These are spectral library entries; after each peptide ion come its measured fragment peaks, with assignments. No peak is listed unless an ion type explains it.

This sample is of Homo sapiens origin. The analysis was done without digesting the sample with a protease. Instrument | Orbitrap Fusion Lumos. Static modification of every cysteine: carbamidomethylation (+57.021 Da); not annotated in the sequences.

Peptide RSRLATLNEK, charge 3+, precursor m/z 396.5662
```text
102.055: 4 (immonium E)
129.102: 15 (y1-18)
130.086: 11 (y1-17)
147.113: 8 (y1)
258.144: 6 (y2-18)
276.156: 2 (y2)
334.203: 1 (b6-18(2+))
383.215: 3 (b3-17)
390.197: 1 (y3)
399.257: 1 (internal LATL)
400.240: 3 (b3)
447.766: 1 (b8-18(2+))
496.299: 3 (b4-17)
503.282: 1 (y4)
512.287: 3 (b9-18(2+))
512.783: 5 (b9-17(2+))
516.295: 1 (y9(2+))
567.336: 3 (b5-17)
584.360: 1 (b5)
604.330: 2 (y5)
657.413: 5 (a6)
668.383: 6 (b6-17)
685.408: 11 (b6)
770.497: 17 (a7)
781.469: 3 (b7-17)
798.492: 20 (b7)
884.541: 17 (a8)
895.510: 10 (b8-17)
912.537: 65 (b8)
1013.582: 63 (a9)
1041.577: 38 (b9)
1187.682: 100 (p)
```
How sure: high

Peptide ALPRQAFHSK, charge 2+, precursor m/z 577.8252
```text
110.071: 1 (immonium H)
157.133: 1 (a2)
234.144: 3 (y2)
371.203: 1 (y3)
637.378: 1 (b6)
784.445: 5 (b7)
893.512: 4 (a8)
921.504: 10 (b8)
953.492: 3 (y8-17)
970.521: 9 (y8)
980.537: 1 (a9)
1008.531: 7 (b9)
1154.641: 100 (p)
```
How sure: high

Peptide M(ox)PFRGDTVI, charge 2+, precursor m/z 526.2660
```text
132.102: 21 (y1)
173.128: 1 (internal TV-28)
201.123: 1 (internal TV)
231.170: 5 (y2)
656.314: 4 (b6-64)
660.365: 1 (y6)
720.312: 19 (b6)
757.362: 6 (b7-64)
793.364: 7 (a7)
803.352: 39 (b7-18)
807.436: 5 (y7)
821.359: 100 (b7)
856.427: 11 (b8-64)
892.431: 28 (a8)
902.415: 7 (b8-18)
904.487: 13 (y8)
920.427: 53 (b8)
```
How sure: high

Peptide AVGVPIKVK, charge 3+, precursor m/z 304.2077
```text
129.102: 100 (y1-18)
130.086: 6 (y1-17)
143.118: 48 (a2)
147.112: 8 (y1)
171.113: 7 (b2)
228.170: 8 (y2-18)
246.181: 13 (y2)
256.164: 3 (internal VGV)
339.238: 16 (internal PIK)
341.253: 5 (internal IKV)
356.264: 4 (y3-18)
374.275: 25 (y3)
438.307: 18 (internal VPIK)
487.360: 18 (y4)
584.412: 70 (y5)
```
How sure: high

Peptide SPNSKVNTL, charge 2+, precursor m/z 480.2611
```text
132.102: 11 (y1)
157.097: 29 (a2)
185.092: 18 (b2)
212.103: 5 (internal PN)
215.138: 4 (y2-18)
216.098: 3 (internal NT)
233.149: 14 (y2)
281.124: 2 (b3-18)
299.134: 3 (b3)
329.182: 3 (y3-18)
355.675: 3 (b7-17(2+))
386.167: 5 (b4)
427.228: 3 (internal PNSK)
427.740: 11 (y8-18(2+))
429.244: 10 (internal NSKV)
514.263: 4 (b5)
574.356: 4 (y5)
595.319: 4 (b6-18)
613.328: 7 (b6)
640.340: 3 (internal PNSKVN)
643.377: 2 (y6-18)
661.387: 23 (y6)
710.348: 3 (b7-17)
727.374: 12 (b7)
757.419: 6 (y7-18)
758.407: 12 (y7-17)
775.430: 46 (y7)
800.425: 8 (a8)
810.408: 18 (b8-18)
828.420: 20 (b8)
855.453: 25 (y8-17)
872.485: 100 (y8)
959.514: 26 (p)
```
How sure: high